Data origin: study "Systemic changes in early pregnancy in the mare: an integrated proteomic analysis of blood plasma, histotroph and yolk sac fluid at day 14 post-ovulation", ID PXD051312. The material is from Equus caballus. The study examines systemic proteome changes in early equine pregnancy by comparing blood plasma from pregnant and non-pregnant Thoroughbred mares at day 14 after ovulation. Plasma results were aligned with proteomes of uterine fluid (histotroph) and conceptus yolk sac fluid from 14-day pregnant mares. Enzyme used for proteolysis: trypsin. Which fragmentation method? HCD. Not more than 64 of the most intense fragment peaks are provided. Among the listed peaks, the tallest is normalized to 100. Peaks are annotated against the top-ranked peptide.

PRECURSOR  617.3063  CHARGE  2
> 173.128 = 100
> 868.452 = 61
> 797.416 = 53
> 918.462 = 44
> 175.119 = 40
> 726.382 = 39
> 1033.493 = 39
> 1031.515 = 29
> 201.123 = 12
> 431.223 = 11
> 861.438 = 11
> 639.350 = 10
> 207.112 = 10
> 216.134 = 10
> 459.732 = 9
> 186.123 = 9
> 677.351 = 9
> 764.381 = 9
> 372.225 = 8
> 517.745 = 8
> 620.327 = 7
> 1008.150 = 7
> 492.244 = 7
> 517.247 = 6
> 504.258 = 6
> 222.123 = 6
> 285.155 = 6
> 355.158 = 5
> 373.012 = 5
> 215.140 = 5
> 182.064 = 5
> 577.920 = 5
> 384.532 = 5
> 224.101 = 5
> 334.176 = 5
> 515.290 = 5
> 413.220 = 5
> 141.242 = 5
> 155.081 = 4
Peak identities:
155.081 → GP internal
173.128 → a2+
175.119 → y1+
186.123 → GK internal
201.123 → b2+
355.158 → b4-H2O+
431.223 → y7++
459.732 → y8++
492.244 → y3+
517.247 → y9++
517.745 → y9++ isotope
620.327 → y4+
677.351 → y5+
764.381 → y6+
861.438 → y7+
918.462 → y8+
1033.493 → y9+
ID: TVDGPSGKMWR
Probability: 0.99
Lower-ranked matches: none in contention
Mods: none
Mass error: +0.7 ppm
Backbone bonds with an ion: 8 of 10
Residues the ladder does not order: T1-V2, M9-W10